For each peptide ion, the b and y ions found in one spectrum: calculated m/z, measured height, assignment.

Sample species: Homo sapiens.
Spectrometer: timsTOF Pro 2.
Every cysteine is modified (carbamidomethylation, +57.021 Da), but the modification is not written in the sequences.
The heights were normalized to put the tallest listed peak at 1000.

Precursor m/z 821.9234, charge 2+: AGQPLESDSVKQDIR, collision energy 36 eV
```
- [288.203, 1000] (y2)
- [403.230, 688] (y3)
- [596.304, 425] (b6)
- [1112.558, 406] (b11)
- [960.511, 400] (y8)
- [659.383, 331] (y5)
- [984.463, 331] (b10)
- [531.289, 325] (y4)
- [1176.585, 300] (y10)
- [354.177, 269] (b4)
- [1047.543, 269] (y9)
- [1386.722, 250] (y12)
- [758.452, 225] (y6)
- [845.484, 213] (y7)
- [798.363, 169] (b8)
- [1355.644, 144] (b13)
```

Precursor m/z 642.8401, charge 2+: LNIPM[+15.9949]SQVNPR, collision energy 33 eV
```
- [944.462, 1000] (y8)
- [700.374, 473] (y6)
- [847.409, 383] (y7)
- [386.215, 360] (y3)
- [272.172, 351] (y2)
- [341.218, 342] (b3)
- [485.283, 243] (y4)
- [228.134, 234] (b2)
- [613.342, 225] (y5)
- [1013.508, 171] (b9)
- [899.466, 153] (b8)
- [800.397, 135] (b7)
- [1057.546, 104] (y9)
- [1171.589, 99] (y10)
- [585.307, 95] (b5)
```

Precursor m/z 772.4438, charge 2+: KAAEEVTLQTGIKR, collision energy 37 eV
```
- [1015.626, 1000] (y9)
- [1071.568, 922] (b10)
- [529.262, 891] (b5)
- [628.330, 766] (b6)
- [916.557, 734] (y8)
- [702.426, 484] (y6)
```

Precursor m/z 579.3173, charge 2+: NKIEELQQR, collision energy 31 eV
```
- [802.405, 1000] (y6)
- [431.236, 268] (y3)
- [915.489, 268] (y7)
- [243.145, 216] (b2)
- [673.363, 214] (y5)
- [356.229, 189] (b3)
- [485.272, 182] (b4)
- [614.314, 175] (b5)
- [544.320, 148] (y4)
- [855.457, 118] (b7)
- [983.516, 109] (b8)
- [727.398, 95] (b6)
- [303.178, 84] (y2)
- [1043.584, 84] (y8)
```

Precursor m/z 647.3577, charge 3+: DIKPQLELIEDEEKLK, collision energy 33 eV
```
- [890.447, 1000] (y7)
- [937.535, 917] (b8)
- [695.409, 730] (b6)
- [792.430, 698] (y13^2)
- [824.451, 655] (b7)
- [761.404, 580] (y6)
- [1003.531, 488] (y8)
- [582.325, 409] (b5)
- [502.269, 361] (y8^2)
- [348.208, 329] (b6^2)
- [517.334, 329] (y4)
- [558.811, 329] (y9^2)
- [712.369, 329] (b12^2)
- [469.271, 325] (b8^2)
- [445.727, 306] (y7^2)
- [679.874, 306] (y11^2)
- [229.118, 298] (b2)
- [623.332, 298] (y10^2)
- [412.729, 262] (b7^2)
- [1116.615, 238] (y9)
- [856.477, 234] (y14^2)
- [454.266, 222] (b4)
- [743.904, 222] (y12^2)
- [357.213, 218] (b3)
- [897.480, 210] (b15^2)
- [646.377, 206] (y5)
- [260.197, 198] (y2)
- [388.292, 187] (y3)
- [776.891, 175] (b13^2)
- [647.848, 155] (b11^2)
- [1486.800, 115] (y12)
- [913.019, 103] (y15^2)
- [840.938, 95] (b14^2)
- [1179.662, 95] (b10)
- [1245.657, 95] (y10)
- [1050.619, 87] (b9)
- [1358.741, 48] (y11)
```

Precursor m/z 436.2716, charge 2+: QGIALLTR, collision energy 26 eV
```
- [502.335, 1000] (y4)
- [573.372, 868] (y5)
- [276.167, 593] (y2)
- [389.251, 349] (y3)
- [686.456, 323] (y6)
- [743.477, 217] (y7)
- [299.171, 111] (b3)
```

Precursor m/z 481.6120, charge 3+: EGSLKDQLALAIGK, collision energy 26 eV
```
- [286.692, 1000] (y6^2)
- [572.377, 652] (y6)
- [528.824, 628] (y10^2)
- [628.882, 604] (y12^2)
- [388.255, 579] (y4)
- [758.368, 518] (b7)
- [585.366, 463] (y11^2)
- [317.218, 366] (y3)
- [204.134, 342] (y2)
- [942.489, 335] (b9)
- [928.546, 323] (y9)
- [657.393, 305] (y13^2)
- [501.340, 299] (y5)
- [685.461, 299] (y7)
- [630.309, 171] (b6)
- [1056.641, 134] (y10)
- [871.452, 128] (b8)
```

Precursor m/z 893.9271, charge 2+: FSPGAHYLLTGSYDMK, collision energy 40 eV
```
- [914.429, 1000] (y8)
- [393.180, 983] (y3)
- [1087.557, 917] (b10)
- [389.182, 850] (b4)
- [873.425, 817] (b8)
- [1027.513, 783] (y9)
- [278.153, 717] (y2)
- [801.345, 717] (y7)
- [556.244, 683] (y4)
- [986.509, 683] (b9)
- [597.278, 633] (b6)
- [760.341, 617] (b7)
- [460.219, 467] (b5)
- [1509.701, 417] (b14)
- [1190.576, 400] (y10)
- [700.297, 383] (y6)
- [1327.635, 367] (y11)
```

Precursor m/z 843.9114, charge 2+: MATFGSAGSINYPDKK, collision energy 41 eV
```
- [304.133, 1000] (b3)
- [650.351, 873] (y5)
- [275.208, 836] (y2)
- [1037.472, 836] (b11)
- [487.287, 818] (y4)
- [451.201, 800] (b4)
- [1200.535, 800] (b12)
- [508.222, 545] (b5)
- [1021.531, 509] (y9)
- [1179.600, 509] (y11)
- [923.429, 491] (b10)
- [1092.568, 436] (y10)
- [810.345, 418] (b9)
- [964.510, 400] (y8)
- [1383.690, 382] (y13)
- [877.478, 255] (y7)
- [764.394, 200] (y6)
- [1236.622, 200] (y12)
- [595.254, 182] (b6)
```

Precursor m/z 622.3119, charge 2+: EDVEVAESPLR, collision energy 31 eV
```
- [672.367, 1000] (y6)
- [344.145, 462] (b3)
- [473.188, 393] (b4)
- [900.479, 297] (y8)
- [572.256, 267] (b5)
- [385.256, 264] (y3)
- [601.330, 244] (y5)
- [772.336, 221] (b7)
- [859.368, 214] (b8)
- [643.293, 208] (b6)
- [245.077, 201] (b2)
- [472.288, 201] (y4)
- [1114.574, 125] (y10)
- [771.436, 109] (y7)
- [999.547, 33] (y9)
```

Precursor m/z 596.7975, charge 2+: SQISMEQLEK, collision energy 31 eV
```
- [864.413, 1000] (y7)
- [646.341, 387] (y5)
- [977.497, 325] (y8)
- [777.381, 275] (y6)
- [389.239, 238] (y3)
- [676.297, 193] (b6)
- [216.098, 182] (b2)
- [517.298, 180] (y4)
- [329.182, 162] (b3)
- [416.214, 132] (b4)
- [804.356, 83] (b7)
- [547.254, 75] (b5)
- [917.440, 65] (b8)
```

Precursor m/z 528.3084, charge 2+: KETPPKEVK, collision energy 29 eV
```
- [697.424, 1000] (y6)
- [798.472, 706] (y7)
- [600.372, 335] (y5)
- [810.436, 275] (b7)
- [359.193, 258] (b3)
- [375.224, 211] (y3)
- [909.504, 202] (b8)
- [927.515, 181] (y8)
- [456.245, 169] (b4)
- [246.181, 131] (y2)
- [503.319, 127] (y4)
- [553.298, 90] (b5)
- [258.145, 83] (b2)
- [681.393, 83] (b6)
```